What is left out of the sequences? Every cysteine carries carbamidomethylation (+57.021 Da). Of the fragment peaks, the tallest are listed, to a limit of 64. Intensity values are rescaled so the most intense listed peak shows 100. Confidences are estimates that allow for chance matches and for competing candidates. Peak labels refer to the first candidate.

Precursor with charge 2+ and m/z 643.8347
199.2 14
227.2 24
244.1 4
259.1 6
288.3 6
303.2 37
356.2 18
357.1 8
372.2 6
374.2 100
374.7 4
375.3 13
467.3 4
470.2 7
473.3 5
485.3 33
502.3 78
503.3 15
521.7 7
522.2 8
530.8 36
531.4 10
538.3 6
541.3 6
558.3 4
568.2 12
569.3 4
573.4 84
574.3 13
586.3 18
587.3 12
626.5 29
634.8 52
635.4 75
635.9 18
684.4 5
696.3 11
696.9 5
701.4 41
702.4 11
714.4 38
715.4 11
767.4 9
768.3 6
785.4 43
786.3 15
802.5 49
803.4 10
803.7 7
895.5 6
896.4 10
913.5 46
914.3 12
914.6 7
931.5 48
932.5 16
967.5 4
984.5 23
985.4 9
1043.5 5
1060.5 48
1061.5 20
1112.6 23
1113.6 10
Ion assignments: 303.2 = y(2) +QR; 374.2 = y(3) +A; 502.3 = y(4) +Q; 573.4 = y(5) +A; 701.4 = y(6) +Q; 802.5 = y(7) +T; 931.5 = y(8) +E; 1060.5 = y(9) +E; 530.8 = y(9)++; 227.2 = b(2) +LL; 356.2 = b(3) +E; 485.3 = b(4) +E; 586.3 = b(5) +T; 714.4 = b(6) +Q; 785.4 = b(7) +A; 913.5 = b(8) +Q; 984.5 = b(9) +A; 1112.6 = b(10) +Q; 684.4 = y(6)-NH3; 1043.5 = y(9)-NH3; 521.7 = y(9)-H2O++; 467.3 = b(4)-H2O; 568.2 = b(5)-H2O; 696.3 = b(6)-H2O; 767.4 = b(7)-H2O; 895.5 = b(8)-H2O; 896.4 = b(8)-NH3; 967.5 = b(9)-NH3; 199.2 = a(2); 558.3 = a(5); 634.8 = parent-H2O++; 503.3 = y(4) M+1; 569.3 = b(5)-H2O M+1; 574.3 = y(5) M+1; 702.4 = y(6) M+1; 715.4 = b(6) M+1; 786.3 = b(7) M+1; 803.4 = y(7) M+1; 914.3 = b(8) M+1; 932.5 = y(8) M+1; 985.4 = b(9) M+1; 1061.5 = y(9) M+1; 1113.6 = b(10) M+1
Sequence: LLEETQAQAQR (99%)
Elemental formula: C53H91N17O20 | Bonds covered: 9 of 10 | Species: Prymnesium parvum | Precursor neutral mass: 1285.655 Da | Stretches of unproven order: none

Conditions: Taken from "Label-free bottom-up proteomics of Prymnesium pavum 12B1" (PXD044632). The sample was obtained from Prymnesium parvum. Sample details: strain: 12B1; material: lyophilized cell pellet; extract: tryptic peptides (urea/SDS lysate). Protein cleavage by trypsin. MS/MS on Orbitrap Fusion, fragmentation by CID. The fragment scans are low resolution (about ±0.5 m/z).